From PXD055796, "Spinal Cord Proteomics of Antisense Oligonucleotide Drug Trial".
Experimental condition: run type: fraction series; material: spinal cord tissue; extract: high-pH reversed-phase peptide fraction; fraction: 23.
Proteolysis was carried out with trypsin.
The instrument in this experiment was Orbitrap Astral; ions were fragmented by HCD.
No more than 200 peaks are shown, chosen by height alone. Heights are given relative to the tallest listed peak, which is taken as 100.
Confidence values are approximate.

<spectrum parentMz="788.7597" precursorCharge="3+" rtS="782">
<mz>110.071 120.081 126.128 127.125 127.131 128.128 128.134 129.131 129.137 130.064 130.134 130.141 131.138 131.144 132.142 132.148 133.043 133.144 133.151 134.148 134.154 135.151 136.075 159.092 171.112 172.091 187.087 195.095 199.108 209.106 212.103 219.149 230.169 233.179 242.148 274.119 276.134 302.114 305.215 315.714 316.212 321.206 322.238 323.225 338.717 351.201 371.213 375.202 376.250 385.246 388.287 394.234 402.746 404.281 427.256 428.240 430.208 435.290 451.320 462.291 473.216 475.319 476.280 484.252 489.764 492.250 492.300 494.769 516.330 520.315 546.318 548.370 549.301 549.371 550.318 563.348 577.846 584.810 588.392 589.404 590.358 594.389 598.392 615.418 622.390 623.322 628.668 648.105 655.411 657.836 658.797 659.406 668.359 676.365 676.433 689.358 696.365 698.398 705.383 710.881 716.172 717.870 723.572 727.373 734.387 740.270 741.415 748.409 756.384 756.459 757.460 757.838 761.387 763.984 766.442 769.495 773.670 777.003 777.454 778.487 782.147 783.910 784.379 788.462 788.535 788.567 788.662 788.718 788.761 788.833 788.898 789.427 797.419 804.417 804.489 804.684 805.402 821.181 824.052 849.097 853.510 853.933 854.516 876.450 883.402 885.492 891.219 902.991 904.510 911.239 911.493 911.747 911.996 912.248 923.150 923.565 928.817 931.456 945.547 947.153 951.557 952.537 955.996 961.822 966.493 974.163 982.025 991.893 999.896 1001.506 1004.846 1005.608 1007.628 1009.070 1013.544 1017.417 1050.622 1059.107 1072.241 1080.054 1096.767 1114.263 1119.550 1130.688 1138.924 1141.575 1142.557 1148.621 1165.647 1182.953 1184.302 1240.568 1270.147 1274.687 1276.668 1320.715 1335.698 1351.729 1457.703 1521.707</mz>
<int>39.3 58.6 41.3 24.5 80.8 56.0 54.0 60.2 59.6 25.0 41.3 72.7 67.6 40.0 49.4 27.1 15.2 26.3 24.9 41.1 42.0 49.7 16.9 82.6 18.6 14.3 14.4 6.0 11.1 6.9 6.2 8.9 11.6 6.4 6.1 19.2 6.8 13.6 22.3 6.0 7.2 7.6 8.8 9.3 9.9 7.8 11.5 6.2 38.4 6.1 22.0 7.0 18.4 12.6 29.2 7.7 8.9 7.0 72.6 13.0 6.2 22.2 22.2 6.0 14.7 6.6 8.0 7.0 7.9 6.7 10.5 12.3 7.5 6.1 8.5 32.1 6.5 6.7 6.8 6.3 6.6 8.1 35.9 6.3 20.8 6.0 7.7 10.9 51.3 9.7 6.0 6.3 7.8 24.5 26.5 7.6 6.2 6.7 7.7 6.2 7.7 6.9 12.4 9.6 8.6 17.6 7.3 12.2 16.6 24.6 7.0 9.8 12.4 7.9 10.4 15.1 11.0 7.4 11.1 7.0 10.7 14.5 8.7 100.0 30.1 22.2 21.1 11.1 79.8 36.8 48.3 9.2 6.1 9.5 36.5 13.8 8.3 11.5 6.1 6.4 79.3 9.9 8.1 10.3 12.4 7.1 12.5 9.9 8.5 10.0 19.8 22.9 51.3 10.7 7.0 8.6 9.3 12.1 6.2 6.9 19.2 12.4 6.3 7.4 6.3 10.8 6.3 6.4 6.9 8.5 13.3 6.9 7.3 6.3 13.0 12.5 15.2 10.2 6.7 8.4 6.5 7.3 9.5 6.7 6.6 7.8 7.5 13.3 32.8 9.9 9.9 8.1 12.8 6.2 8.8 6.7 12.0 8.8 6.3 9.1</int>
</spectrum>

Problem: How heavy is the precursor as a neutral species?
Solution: Computed: 2363.257 Da. Method: (m/z − 1.00728) × 3.

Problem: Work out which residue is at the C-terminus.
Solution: It is lysine (K).

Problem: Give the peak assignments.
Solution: {"451.32": "y1+ +K(tmtpro)", "598.39": "y2+ +F", "655.41": "y3+ +G", "756.46": "y4+ +T", "853.51": "y5+ +P", "427.26": "y5++", "1013.54": "y6+ +C(cam)", "657.84": "y8++ +DW", "462.29": "b1+ +(tmtpro)-R(cit)", "563.35": "b2+ +T", "676.43": "b3+ +I", "338.72": "b3++", "804.49": "b4+ +Q", "402.75": "b4++", "951.56": "b5+ +F", "476.28": "b5++", "1050.62": "b6+ +V", "1165.65": "b7+ +D", "1351.73": "b8+ +W", "676.37": "b8++", "756.38": "b9++ +C(cam)", "546.32": "b2-NH3+", "659.41": "b3-NH3+", "394.23": "b4-NH3++", "1148.62": "b7-NH3+", "923.57": "a5+", "788.76": "precursor+++", "171.11": "internal PT-CO", "199.11": "internal PT", "242.15": "internal IQ", "274.12": "internal DW-CO", "276.13": "internal QF", "302.11": "internal DW", "375.20": "internal QFV", "120.08": "F immonium", "133.04": "C(cam) immonium", "159.09": "W immonium", "305.22": "intact tag", "126.13": "reporter ion", "127.13": "reporter ion", "127.13": "reporter ion", "128.13": "reporter ion", "128.13": "reporter ion", "129.13": "reporter ion", "129.14": "reporter ion", "130.13": "reporter ion", "130.14": "reporter ion", "131.14": "reporter ion", "131.14": "reporter ion", "132.14": "reporter ion", "132.15": "reporter ion", "133.14": "reporter ion", "133.15": "reporter ion", "134.15": "reporter ion", "134.15": "reporter ion", "135.15": "reporter ion", "757.46": "y4+ iso1", "854.52": "y5+ iso1"}

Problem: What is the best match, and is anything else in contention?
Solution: (tmtpro)-R(cit)TIQFVDWC(cam)PTGFK(tmtpro)
Est. probability: 90%